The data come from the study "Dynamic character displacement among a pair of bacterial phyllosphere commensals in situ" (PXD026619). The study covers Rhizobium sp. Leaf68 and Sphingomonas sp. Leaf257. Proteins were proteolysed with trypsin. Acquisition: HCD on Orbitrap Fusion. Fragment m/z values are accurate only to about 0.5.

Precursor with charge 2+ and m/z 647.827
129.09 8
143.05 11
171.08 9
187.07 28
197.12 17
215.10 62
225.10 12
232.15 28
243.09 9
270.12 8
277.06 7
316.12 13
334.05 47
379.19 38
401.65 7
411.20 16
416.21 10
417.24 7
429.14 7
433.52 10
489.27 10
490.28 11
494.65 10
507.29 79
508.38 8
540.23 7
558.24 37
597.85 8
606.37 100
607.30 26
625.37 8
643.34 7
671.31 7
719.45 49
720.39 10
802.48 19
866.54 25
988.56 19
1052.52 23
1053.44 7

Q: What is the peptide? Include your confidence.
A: EIGEM[Oxidation]IVQFGR - 0.99

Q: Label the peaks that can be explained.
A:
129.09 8 ?
143.05 11 ?
171.08 9 ?
187.07 28 ?
197.12 17 ?
215.10 62 a(2)
225.10 12 b(2)-H2O
232.15 28 y(2)
243.09 9 b(2)
270.12 8 ?
277.06 7 ?
316.12 13 ?
334.05 47 ?
379.19 38 y(3)
401.65 7 ?
411.20 16 b(4)-H2O
416.21 10 ?
417.24 7 ?
429.14 7 b(4)
433.52 10 ?
489.27 10 y(4)-H2O
490.28 11 y(4)-NH3
494.65 10 ?
507.29 79 y(4)
508.38 8 y(4) isotope
540.23 7 ?
558.24 37 b(5)-H2O
597.85 8 ?
606.37 100 y(5)
607.30 26 y(5) isotope
625.37 8 ?
643.34 7 ?
671.31 7 b(6)-H2O
719.45 49 y(6)
720.39 10 y(6) isotope
802.48 19 ?
866.54 25 y(7)
988.56 19 ?
1052.52 23 y(9)
1053.44 7 y(9) isotope

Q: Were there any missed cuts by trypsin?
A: Missed cleavages: none.